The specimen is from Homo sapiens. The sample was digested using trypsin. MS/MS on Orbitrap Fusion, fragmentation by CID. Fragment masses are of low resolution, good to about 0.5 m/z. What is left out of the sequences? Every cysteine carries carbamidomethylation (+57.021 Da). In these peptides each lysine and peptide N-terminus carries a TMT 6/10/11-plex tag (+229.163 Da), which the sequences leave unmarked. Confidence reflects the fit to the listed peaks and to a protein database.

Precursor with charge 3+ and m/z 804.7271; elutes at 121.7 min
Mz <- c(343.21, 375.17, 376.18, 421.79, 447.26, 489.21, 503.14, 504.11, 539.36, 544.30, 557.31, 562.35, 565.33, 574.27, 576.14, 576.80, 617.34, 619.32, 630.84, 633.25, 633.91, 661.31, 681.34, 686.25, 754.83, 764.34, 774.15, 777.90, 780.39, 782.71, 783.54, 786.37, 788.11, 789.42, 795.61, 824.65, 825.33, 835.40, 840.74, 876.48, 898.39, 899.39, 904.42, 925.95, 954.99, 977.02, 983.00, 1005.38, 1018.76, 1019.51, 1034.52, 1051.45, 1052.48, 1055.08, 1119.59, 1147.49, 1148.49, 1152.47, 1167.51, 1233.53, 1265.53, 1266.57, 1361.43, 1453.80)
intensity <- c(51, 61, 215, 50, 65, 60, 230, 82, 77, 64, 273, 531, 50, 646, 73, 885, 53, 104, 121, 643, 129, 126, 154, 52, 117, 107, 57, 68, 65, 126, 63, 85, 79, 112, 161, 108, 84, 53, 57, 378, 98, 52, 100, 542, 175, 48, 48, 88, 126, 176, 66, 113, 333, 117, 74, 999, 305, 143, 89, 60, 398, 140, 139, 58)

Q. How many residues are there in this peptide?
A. The peptide is 19 residues long.

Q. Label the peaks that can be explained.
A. {"y3": 375.17, "b6^2": 421.79, "b7^2": 503.14, "y10-H2O^2": 565.33, "y10^2": 574.27, "b8^2": 576.80, "y5": 617.34, "y11^2": 630.84, "b9^2": 633.25, "y6": 764.34, "b12-H2O^2": 780.39, "y13^2": 786.37, "b12^2": 789.42, "b13^2": 824.65, "y7": 835.40, "b14^2": 898.39, "b15^2": 954.99, "b7": 1005.38, "b16^2": 1019.51, "b17^2": 1055.08, "b18^2": 1119.59, "y10": 1147.49, "y10 iso1": 1148.49, "b8": 1152.47, "b9": 1265.53, "b9 iso1": 1266.57}

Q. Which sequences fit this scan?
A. HSASDDYFIPSQAFLEAER (confidence 99%)

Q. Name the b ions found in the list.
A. b6, b7, b8, b9, b12, b13, b14, b15, b16, b17 and b18.

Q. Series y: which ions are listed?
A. y3, y5, y6, y7, y10, y11 and y13.